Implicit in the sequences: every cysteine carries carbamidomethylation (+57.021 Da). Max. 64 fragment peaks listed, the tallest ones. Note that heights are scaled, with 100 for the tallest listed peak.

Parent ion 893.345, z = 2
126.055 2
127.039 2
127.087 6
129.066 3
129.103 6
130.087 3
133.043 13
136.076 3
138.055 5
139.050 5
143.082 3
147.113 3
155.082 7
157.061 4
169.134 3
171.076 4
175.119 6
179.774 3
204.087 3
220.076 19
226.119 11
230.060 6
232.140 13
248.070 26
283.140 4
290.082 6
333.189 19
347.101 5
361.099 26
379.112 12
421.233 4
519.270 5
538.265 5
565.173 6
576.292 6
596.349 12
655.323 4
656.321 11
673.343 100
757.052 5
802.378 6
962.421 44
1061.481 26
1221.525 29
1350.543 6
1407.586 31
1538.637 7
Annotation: y1 (175.119) | y2 (232.140) | y3 (333.189) | y4 (519.270) | y5 (576.292) | y6 (673.343) | y7 (802.378) | y8 (962.421) | y9 (1061.481) | y10 (1221.525) | y11 (1350.543) | y12 (1407.586) | y13 (1538.637) | b2 (248.070) | b3 (379.112) | b5 (565.173) | y6-H2O (655.323) | y6-NH3 (656.321) | b2-H2O (230.060) | b3-H2O (361.099) | a1 (133.043) | a2 (220.076) | int(PG-CO) (127.087) | int(PG) (155.082) | int(EC) (290.082) | int(GEC) (347.101)
Interpretation: CSMGECVCEPGWTGR
Certainty: firm, 99%
Modified residues: only the fixed ones; Intensity explained: 83%; Cleavages seen: 13 of 14; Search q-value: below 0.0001; Protein: Integrin beta-4 (Itgb4, A2A863); Position in protein: 559-573; Residues the ladder does not order: C1-S2

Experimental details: The sample was obtained from Mus musculus. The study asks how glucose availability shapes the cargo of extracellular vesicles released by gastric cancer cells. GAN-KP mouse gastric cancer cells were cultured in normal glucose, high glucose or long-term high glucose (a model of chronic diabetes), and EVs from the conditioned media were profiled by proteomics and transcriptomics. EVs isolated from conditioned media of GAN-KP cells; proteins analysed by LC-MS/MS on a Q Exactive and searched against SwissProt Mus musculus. Enzyme: trypsin. Measured on Q Exactive.